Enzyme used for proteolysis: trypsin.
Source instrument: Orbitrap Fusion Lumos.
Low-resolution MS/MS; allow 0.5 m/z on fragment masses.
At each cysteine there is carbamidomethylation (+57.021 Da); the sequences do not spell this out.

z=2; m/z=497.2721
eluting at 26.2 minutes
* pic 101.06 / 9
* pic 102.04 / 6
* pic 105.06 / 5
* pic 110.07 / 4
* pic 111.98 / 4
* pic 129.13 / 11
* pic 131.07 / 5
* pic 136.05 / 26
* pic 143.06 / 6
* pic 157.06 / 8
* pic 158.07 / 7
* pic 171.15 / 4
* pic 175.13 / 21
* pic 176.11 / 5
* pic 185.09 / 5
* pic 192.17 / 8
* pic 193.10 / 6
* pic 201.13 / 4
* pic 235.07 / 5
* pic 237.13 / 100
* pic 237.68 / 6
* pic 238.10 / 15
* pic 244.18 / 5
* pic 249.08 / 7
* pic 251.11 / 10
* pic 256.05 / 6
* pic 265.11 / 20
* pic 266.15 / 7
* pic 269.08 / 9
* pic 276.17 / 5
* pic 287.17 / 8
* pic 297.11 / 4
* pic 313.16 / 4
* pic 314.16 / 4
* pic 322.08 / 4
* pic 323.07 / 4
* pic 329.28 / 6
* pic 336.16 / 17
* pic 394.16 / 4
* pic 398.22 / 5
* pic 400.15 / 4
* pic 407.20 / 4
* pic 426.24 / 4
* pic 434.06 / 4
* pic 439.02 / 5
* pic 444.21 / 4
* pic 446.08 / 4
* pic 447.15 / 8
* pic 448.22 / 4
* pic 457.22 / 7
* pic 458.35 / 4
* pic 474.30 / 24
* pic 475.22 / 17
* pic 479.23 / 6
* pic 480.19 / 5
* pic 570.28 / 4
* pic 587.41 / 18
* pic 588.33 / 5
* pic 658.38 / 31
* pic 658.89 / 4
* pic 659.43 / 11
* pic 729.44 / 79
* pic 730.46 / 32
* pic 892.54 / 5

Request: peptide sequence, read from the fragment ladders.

The uncharged mass of the precursor at m/z 497.2721 (2+) is 992.530 Da.

Take water plus a proton (19.018) as the start and read the y series from the C-terminus:
y1 175.13: +156.11 = R
y ion 474.30: +299.17 = a gap that could be L/I + W
y ion 587.41: +113.11 = L/I
y ion 658.38: +70.97 = A
y ion 729.44: +71.06 = A
y ion 892.54: +163.10 = Y
Beyond the last y ion, up to the whole peptide (MH+): 101.00 = T

Stepping through the b ions from the N-terminus, beginning from a proton (1.007):
b2 265.11: +264.10 = a gap that could be T + Y
b3 336.16: +71.05 = A
b4 407.20: +71.04 = A

Together the steps give TYAAL<299.17>R, with each open stretch written as its mass. L stands for leucine or isoleucine, which have the same mass.

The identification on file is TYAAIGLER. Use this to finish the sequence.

Gap 299.17 -> GLE (299.148)
The whole peptide comes to 992.529 Da, against 992.530 measured.

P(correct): 0.99
Annotation: 136.05 = imm Y; 157.06 = y1-H2O; 175.13 = y1; 237.13 = a2; 237.68 = y4^2+; 265.11 = b2; 287.17 = y2-NH3; 336.16 = b3; 407.20 = b4; 447.15 = y8^2+; 457.22 = y4-NH3; 474.30 = y4; 587.41 = y5; 588.33 = y5 isotope; 658.38 = y6; 729.44 = y7; 730.46 = y7 isotope; 892.54 = y8